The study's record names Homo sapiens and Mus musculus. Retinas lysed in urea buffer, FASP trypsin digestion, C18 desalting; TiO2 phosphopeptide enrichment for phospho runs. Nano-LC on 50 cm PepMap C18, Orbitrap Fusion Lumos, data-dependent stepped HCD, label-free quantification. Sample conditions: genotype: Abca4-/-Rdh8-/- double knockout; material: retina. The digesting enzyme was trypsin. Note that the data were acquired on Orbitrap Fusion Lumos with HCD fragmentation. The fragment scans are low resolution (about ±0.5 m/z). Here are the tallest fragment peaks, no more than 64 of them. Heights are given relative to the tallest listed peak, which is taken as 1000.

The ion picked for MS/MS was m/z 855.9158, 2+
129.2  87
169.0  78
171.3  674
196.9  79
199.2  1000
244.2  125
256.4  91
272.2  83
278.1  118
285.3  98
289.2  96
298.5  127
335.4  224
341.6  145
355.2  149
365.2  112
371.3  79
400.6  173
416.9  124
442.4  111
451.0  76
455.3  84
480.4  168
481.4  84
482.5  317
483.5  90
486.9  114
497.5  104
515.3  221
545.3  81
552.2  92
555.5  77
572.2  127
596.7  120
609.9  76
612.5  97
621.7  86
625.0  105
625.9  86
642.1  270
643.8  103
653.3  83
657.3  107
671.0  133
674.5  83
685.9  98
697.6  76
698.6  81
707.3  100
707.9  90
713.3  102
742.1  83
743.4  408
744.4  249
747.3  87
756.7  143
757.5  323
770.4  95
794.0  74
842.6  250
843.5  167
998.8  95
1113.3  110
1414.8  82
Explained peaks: 129.2 = y1-H2O; 171.3 = a2; 199.2 = b2; 278.1 = y2; 298.5 = b3; 335.4 = y3; 355.2 = b4; 442.4 = a5; 482.5 = y4; 483.5 = y4 M+1; 642.1 = y5; 713.3 = b7; 743.4 = y6; 744.4 = y6 M+1; 770.4 = b8; 842.6 = y7; 843.5 = y7 M+1
ID: VVVGDQDGVVTC[+57.0215]FGMK - very high
Elemental formula: C73H119N19O24S2
Calculated mass: 1709.8117 Da
Mass error: +3.1 ppm
Intensity explained: 47%
Cleavages seen: 11 of 15
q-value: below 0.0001
Precursor neutral mass: 1709.817 Da
Order not fixed by the main ion series: D5-D7, M15-K16